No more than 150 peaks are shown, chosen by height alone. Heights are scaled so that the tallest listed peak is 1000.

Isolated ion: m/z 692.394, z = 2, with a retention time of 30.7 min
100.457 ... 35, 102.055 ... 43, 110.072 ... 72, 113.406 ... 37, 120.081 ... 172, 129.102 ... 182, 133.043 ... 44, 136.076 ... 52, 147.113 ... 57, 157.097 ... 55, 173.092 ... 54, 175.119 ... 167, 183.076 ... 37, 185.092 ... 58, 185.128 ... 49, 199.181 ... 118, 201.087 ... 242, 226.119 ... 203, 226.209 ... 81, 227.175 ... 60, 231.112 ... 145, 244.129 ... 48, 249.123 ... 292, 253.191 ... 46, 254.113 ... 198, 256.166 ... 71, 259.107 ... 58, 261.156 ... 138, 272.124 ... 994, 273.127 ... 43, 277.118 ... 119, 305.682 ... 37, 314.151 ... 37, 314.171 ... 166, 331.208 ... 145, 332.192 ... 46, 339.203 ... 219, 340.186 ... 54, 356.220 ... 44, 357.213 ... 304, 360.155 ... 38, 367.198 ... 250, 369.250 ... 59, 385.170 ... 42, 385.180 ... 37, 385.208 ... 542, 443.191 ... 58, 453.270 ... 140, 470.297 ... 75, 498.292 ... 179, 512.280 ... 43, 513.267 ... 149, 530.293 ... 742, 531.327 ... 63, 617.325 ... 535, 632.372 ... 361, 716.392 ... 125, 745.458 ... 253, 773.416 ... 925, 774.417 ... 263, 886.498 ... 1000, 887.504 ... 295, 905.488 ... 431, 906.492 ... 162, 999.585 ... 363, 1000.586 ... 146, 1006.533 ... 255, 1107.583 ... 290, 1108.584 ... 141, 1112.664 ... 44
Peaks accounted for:
886.498 → y9+
272.124 → b3+
773.416 → y8+
530.293 → y5+
385.208 → b4+
617.325 → y6+
999.585 → y10+
357.213 → a4+
887.504 → y9+ iso1
774.417 → y8+ iso1
367.198 → b4-H2O+
201.087 → b2+
254.113 → b3-H2O+
129.102 → y1-H2O+
498.292 → b5+
513.267 → y5-NH3+
1000.586 → y10+ iso1
261.156 → y2+
716.392 → y7+
199.181 → internal-LI-CO
470.297 → a5+
256.166 → internal-AAL
227.175 → internal-LI
369.250 → internal-AALI
185.092 → internal-SP
147.113 → y1+
157.097 → internal-GV
173.092 → a2+
185.128 → internal-AL
244.129 → a3+
332.192 → y3+
1112.664 → y11+
512.280 → y5-H2O+
102.055 → a1+
273.127 → b3+ iso1
183.076 → b2-H2O+
Shortlist:
1. EAALILGVSPTANK (0.99)
PTMs: none
Formula: C61H106N16O20
Monoisotopic mass: 1382.7769 Da
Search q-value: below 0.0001
Observed mass: 1382.773 Da
Residues whose order the peaks leave open: E1-A2, P10-T11

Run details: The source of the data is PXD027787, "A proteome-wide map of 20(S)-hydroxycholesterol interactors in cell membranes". This one is from Mus musculus. Sample conditions: strain: NIH3T3; material: cell lysate; extract: biotinylated 20(S)-hydroxycholesterol probe pulldown. Digestion was done with trypsin. MS/MS fragmentation: HCD.